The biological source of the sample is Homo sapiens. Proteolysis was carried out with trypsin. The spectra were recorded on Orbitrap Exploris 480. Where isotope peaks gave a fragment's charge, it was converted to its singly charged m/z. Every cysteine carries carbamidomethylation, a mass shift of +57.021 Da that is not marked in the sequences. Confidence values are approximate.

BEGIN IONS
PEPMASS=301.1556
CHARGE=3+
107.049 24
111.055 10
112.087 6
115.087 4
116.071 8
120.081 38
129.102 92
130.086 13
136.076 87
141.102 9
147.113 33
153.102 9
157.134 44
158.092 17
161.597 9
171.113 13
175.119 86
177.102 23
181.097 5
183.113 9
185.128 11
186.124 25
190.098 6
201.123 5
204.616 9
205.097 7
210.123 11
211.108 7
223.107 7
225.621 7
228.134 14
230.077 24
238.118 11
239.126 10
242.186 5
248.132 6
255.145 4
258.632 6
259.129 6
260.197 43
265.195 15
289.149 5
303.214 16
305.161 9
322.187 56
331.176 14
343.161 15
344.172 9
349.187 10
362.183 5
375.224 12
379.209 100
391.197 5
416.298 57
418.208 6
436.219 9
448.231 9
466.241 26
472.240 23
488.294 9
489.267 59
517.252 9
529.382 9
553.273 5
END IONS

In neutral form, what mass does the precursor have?
From (m/z − 1.00728) × 3 we get 900.445 Da.

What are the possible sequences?
GKYSSGFR - 0.99

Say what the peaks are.
- 112.087: Imm-R-NH3
- 120.081: Imm-F
- 136.076: Imm-Y
- 158.092: y1-NH3
- 161.597: y2^2
- 175.119: y1
- 177.102: int GF-CO
- 186.124: b2
- 205.097: int GF
- 305.161: y2-NH3
- 322.187: y2
- 331.176: b3-H2O
- 349.187: b3
- 362.183: y3-NH3
- 379.209: y3
- 418.208: b4-H2O
- 436.219: b4
- 448.231: y4-H2O
- 466.241: y4
- 553.273: y5